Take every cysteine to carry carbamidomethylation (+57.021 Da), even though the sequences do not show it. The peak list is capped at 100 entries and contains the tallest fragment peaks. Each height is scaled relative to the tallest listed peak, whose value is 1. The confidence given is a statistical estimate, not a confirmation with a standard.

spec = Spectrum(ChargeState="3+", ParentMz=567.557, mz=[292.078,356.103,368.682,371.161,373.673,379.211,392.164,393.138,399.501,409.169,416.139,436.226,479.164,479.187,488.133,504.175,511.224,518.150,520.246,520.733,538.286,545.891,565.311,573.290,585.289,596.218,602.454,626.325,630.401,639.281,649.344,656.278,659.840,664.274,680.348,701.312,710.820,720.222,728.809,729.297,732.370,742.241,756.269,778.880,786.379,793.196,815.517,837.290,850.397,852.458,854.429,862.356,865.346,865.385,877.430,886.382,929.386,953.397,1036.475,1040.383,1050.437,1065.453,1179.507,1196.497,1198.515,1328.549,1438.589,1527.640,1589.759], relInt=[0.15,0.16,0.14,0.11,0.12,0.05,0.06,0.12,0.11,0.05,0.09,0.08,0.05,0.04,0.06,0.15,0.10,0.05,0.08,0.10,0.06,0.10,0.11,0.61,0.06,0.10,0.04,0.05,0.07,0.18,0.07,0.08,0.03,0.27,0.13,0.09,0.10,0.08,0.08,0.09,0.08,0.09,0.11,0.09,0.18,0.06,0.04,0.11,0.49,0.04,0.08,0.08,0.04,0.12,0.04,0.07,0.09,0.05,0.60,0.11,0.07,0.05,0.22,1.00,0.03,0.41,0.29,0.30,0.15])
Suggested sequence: EDEMCWNYHGGFR
Conf.: confident, 99%
Modifications: only the fixed ones
Elemental formula: C73H97N21O23S2
Monoisotopic mass: 1699.6508 Da
Matched intensity: 42%
Backbone bonds with an ion: 9 of 12
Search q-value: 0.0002
Protein: EGF-containing fibulin-like extracellular matrix protein 1 (EFEMP1, Q12805)
Protein positions: 346-358
Precursor neutral mass: 1699.649 Da
Fragment matches: {"379.211": "y_3", "436.226": "y_4", "573.290": "y_5", "368.682": "y_6^2", "850.397": "y_7", "1036.475": "y_8", "1196.497": "y_9", "664.274": "y_10^2", "728.809": "y_11^2", "1438.589": "y_11-H2O", "356.103": "b_3-H2O", "292.078": "int(MC)"}

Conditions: The sample was taken from Homo sapiens. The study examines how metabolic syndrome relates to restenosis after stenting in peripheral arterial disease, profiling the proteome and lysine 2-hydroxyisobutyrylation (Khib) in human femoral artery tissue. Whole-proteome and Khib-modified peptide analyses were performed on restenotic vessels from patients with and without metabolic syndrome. Proteins were proteolysed with trypsin. The experiment used timsTOF Pro as its mass spectrometer. Peaks come from MaxQuant's processed lists, in which most multiply charged fragments are given as 1+.